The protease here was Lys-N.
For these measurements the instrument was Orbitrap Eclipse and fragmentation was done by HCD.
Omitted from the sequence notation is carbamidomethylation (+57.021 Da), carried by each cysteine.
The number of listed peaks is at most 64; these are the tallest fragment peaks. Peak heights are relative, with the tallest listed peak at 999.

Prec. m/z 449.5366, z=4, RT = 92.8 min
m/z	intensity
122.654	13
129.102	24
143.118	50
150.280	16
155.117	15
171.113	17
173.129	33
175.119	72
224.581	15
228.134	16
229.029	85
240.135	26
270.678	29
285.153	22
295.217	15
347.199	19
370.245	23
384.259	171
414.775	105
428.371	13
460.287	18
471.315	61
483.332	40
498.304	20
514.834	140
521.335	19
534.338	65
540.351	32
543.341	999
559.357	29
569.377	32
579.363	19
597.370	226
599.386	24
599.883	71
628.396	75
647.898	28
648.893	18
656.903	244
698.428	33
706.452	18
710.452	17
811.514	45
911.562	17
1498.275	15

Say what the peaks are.
143.118 is internal AV-CO; 171.113 is internal AV; 175.119 is y1; 228.134 is internal AVG; 270.678 is b6 2+; 285.153 is internal AVGG; 295.217 is b3-H2O; 347.199 is y3; 384.259 is b4; 414.775 is y7 2+; 460.287 is y4; 471.315 is y8 2+; 483.332 is b5; 514.834 is y9 2+; 534.338 is y10-H2O 2+; 540.351 is b6; 543.341 is y10 2+; 559.357 is y5; 569.377 is a7; 579.363 is b7-H2O; 597.370 is b7; 599.883 is y11 2+; 628.396 is y12 2+; 647.898 is y13-H2O 2+; 656.903 is y13 2+; 698.428 is y6-NH3; 706.452 is y14 2+; 710.452 is b8; 811.514 is y7-NH3

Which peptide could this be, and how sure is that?
KALAVGGLGSIIRVLTAR
Match probability: 99%

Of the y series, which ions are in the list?
y1, y3, y4, y5, y7, y8, y9, y10, y11, y12, y13 and y14.